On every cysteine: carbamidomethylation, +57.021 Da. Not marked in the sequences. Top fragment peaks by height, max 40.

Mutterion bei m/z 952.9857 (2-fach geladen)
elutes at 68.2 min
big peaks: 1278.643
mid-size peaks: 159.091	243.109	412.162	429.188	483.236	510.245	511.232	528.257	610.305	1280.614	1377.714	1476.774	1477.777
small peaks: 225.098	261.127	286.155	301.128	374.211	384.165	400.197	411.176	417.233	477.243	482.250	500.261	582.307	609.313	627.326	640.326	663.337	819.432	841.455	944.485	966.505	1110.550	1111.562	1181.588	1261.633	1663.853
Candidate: QNWVVPAGSFGVSVGASSR (99%)
Modifications: none
Elemental formula: C84H129N25O26
Monoisotopic mass: 1903.9541 Da
Error: +1.5 ppm
Explained intensity: 88%
Bonds covered: 10 of 18
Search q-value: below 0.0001
Source protein: Beta-glucosidase cel3A (SMACR_05638, A0A8S8ZIP8)
Position in protein: 706-724
Species: Sordaria macrospora
Observed mass: 1903.957 Da
Order not shown by the fragments: Q1-N2, G8-S9, G11-V12, S13-V14, G15-R19
Explained peaks: 1278.643 is y14; 1377.714 is y15; 429.188 is b3; 511.232 is b4-17; 412.162 is b3-17; 528.257 is b4; 243.109 is b2; 1477.777 is y16 13C; 610.305 is b5-17; 159.091 is W immonium; 1476.774 is y16; 510.245 is b4-18; 400.197 is internal-NWV; 627.326 is b5; 819.432 is y9; 1261.633 is y14-17; 663.337 is y7; 500.261 is a4; 1111.562 is y12 13C; 1110.550 is y12; 1181.588 is y13; 609.313 is b5-18; 411.176 is b3-18; 301.128 is internal-NW; 225.098 is b2-18; 477.243 is y5; 286.155 is internal-WV; 966.505 is y10

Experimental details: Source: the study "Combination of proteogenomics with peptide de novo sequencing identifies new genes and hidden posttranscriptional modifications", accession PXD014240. Origin (species): Sordaria macrospora. Recorded for this sample: strain: R19027 (wild type); genotype: wild type; genome: PRJNA391581; material: mycelium; time: 7 days; medium: BMM liquid medium; method: trypsin digestion, pH 8. The digesting enzyme was trypsin.